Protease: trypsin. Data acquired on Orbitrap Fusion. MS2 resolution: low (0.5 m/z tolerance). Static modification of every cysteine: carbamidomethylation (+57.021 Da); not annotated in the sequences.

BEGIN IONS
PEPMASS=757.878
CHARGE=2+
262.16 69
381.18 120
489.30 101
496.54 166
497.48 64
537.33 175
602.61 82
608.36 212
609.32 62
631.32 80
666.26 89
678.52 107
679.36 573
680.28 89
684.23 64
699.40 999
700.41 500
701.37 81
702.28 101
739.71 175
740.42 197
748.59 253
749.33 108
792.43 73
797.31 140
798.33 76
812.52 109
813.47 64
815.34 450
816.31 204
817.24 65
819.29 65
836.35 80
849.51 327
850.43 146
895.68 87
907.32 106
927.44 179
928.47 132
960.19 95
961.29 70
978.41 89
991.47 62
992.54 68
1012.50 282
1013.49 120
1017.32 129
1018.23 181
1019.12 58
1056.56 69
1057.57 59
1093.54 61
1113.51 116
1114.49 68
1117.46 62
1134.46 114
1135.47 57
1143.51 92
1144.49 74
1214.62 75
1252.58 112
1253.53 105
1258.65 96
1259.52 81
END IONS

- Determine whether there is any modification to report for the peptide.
  No, there is none to report.

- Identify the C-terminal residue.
  Lysine, i.e. K.

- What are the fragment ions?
  679.36: y7
849.51: y9
1012.50: y10
608.36: y6
537.33: y5
850.43: y9 isotope
1013.49: y10 isotope
381.18: y3
1113.51: y11
1134.46: b12
907.32: b9
978.41: b10
666.26: b6
680.28: y7 isotope
836.35: b8
1214.62: y12
792.43: y8
1114.49: y11 isotope
819.29: b8-17
609.32: y6 isotope
1117.46: b12-17
1135.47: b12 isotope

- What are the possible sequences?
  ANDTTYGLAAGVFSK
Estimated confidence: confident
Lower-ranked matches: none close

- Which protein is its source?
  Aldehyde dehydrogenase domain-containing protein (KP509_01G030900, A0A8T2VBX4), residues 489 to 503.